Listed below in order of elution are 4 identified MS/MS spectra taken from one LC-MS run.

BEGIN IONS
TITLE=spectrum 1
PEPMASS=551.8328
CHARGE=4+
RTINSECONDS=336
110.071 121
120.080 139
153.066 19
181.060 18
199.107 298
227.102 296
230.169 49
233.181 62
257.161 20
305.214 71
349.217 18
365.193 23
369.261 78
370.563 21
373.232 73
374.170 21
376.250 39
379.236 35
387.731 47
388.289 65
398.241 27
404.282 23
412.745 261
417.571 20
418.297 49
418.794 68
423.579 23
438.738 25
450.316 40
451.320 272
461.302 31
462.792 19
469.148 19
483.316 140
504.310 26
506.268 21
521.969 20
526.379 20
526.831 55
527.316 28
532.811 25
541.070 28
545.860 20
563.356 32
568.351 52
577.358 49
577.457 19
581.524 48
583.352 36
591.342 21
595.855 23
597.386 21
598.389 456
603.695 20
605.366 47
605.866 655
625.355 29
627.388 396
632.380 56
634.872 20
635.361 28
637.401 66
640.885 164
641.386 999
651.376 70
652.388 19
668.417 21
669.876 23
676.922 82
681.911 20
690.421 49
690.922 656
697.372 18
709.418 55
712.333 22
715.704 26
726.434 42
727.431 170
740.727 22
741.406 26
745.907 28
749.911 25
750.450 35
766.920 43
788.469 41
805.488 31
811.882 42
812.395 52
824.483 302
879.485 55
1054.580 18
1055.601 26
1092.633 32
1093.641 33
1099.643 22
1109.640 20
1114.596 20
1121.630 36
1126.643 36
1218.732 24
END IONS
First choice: [+304.2071]-K[+304.2071]VESTGAVPEFK[+304.2071]
Assignment confidence: 99%
Bonds covered: 11 of 11 | Species: Homo sapiens | Order not fixed by the main ion series: none
Marked peaks: 120.080: F immonium | 199.107: internal-PE-CO | 227.102: internal-PE | 305.214: cleaved tag | 369.261: b1²⁺ | 374.170: internal-PEF | 412.745: y4²⁺ | 418.794: b2²⁺ | 451.320: y1 | 483.316: b3²⁺ | 526.831: b4²⁺ | 568.351: b5-H2O²⁺ | 577.358: b5²⁺ | 598.389: y2 | 605.866: b6²⁺ | 632.380: b7-H2O²⁺ | 641.386: b7²⁺ | 681.911: b8-H2O²⁺ | 690.922: b8²⁺ | 709.418: y3-H2O | 727.431: y3 | 824.483: y4

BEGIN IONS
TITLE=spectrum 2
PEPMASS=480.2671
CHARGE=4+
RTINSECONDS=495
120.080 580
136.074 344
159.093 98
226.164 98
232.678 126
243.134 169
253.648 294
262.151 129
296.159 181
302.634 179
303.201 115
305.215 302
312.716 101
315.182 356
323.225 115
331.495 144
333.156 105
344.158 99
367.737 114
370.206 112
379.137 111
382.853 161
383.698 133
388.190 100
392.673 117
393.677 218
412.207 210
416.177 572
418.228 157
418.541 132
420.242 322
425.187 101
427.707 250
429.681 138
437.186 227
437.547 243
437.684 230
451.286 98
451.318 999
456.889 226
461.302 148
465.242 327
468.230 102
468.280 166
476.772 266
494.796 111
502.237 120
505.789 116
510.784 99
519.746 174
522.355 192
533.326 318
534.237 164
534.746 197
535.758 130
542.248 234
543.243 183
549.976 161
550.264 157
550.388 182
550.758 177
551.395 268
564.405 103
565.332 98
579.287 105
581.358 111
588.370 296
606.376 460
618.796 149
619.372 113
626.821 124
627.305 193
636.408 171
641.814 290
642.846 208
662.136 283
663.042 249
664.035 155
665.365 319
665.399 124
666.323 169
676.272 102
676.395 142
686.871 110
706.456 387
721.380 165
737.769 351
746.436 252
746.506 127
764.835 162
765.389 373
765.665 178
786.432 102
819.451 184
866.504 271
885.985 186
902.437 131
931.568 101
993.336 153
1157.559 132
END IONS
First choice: [+304.2071]-SNC[+57.0215]VLEAFGNAK[+304.2071]
Assignment confidence: 90%
Bonds covered: 5 of 11 | Species: Homo sapiens | Order not fixed by the main ion series: S1-C3, L5-G9
Marked peaks: 120.080: F immonium | 226.164: y1²⁺ | 305.215: cleaved tag | 451.318: y1 | 522.355: y2 | 619.372: y3-NH3 | 636.408: y3 | 666.323: b3 | 676.395: y4-NH3 | 765.389: b4

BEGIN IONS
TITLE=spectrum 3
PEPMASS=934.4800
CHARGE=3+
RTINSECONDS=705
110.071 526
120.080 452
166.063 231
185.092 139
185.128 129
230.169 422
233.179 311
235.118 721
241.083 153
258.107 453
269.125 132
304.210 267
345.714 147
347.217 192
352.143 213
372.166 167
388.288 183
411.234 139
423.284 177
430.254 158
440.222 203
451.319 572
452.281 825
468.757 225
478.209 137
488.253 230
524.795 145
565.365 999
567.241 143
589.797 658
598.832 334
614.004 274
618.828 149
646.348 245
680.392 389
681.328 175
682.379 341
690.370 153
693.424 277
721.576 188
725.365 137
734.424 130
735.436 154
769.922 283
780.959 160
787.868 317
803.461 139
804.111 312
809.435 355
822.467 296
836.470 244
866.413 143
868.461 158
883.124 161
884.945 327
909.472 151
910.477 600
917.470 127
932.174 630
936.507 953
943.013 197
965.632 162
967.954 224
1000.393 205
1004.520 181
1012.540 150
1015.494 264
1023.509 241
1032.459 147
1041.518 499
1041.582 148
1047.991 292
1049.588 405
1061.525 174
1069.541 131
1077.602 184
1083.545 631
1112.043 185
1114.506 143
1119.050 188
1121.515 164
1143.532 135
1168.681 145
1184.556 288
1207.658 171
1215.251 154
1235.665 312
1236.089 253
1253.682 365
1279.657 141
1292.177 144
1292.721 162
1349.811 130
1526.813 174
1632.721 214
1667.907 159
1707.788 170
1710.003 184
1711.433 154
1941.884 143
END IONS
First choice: [+304.2071]-FIQENIFGIC[+57.0215]PHMTEDNK[+304.2071]
Assignment confidence: 99%
Bonds covered: 15 of 17 | Species: Homo sapiens | Order not fixed by the main ion series: F7-G8, I9-C10
Marked peaks: 110.071: H immonium | 120.080: F immonium | 451.319: y1 | 452.281: b1 | 478.209: internal-FGIC[+57.0215] | 565.365: b2 | 589.797: y7²⁺ | 680.392: y3 | 693.424: b3 | 809.435: y4 | 822.467: b4 | 910.477: y5 | 936.507: b5 | 1023.509: y6-H2O | 1041.518: y6 | 1049.588: b6 | 1061.525: b15²⁺ | 1119.050: b16²⁺ | 1235.665: b8-H2O | 1253.682: b8 | 1526.813: b10

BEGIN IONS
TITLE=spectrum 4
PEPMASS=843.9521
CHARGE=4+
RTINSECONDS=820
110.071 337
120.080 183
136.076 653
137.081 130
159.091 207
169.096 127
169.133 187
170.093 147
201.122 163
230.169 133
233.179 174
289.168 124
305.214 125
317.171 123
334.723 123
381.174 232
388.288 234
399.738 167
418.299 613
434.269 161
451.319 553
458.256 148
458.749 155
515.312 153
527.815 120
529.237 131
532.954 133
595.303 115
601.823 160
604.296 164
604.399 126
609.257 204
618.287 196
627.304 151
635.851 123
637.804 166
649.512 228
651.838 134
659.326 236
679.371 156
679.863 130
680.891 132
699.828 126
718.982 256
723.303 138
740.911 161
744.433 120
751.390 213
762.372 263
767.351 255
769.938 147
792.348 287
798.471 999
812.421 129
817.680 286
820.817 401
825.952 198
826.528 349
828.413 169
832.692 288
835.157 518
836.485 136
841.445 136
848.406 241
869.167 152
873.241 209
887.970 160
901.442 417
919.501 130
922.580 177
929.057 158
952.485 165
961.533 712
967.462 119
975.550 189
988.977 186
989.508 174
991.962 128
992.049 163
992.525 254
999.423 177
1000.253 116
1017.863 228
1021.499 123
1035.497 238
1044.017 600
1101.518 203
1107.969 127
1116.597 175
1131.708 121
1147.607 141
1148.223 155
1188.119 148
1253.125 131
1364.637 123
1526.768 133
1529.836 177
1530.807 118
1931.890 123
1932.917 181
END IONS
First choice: [+304.2071]-LPPGEYILVPSTFEPNK[+304.2071]DGDFC[+57.0215]IR
Assignment confidence: 90%
Bonds covered: 7 of 23 | Species: Homo sapiens | Order not fixed by the main ion series: P2-E5, I7-V9, P10-T12, F13-D18, G19-D20, F21-R24
Marked peaks: 120.080: F immonium | 136.076: Y immonium | 137.081: Y immonium isotope | 305.214: cleaved tag | 381.174: internal-PPGE | 418.299: b1 | 595.303: y4 | 767.351: y6 | 798.471: b5 | 901.442: y12²⁺ | 961.533: b6 | 1035.497: y15-NH3²⁺ | 1044.017: y15²⁺

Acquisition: The analysed material came from Homo sapiens. Sample details: run type: fraction series; material: spinal cord tissue; extract: high-pH reversed-phase peptide fraction; fraction: 05. Peptides were generated by digestion with trypsin. Acquired on Orbitrap Astral with HCD.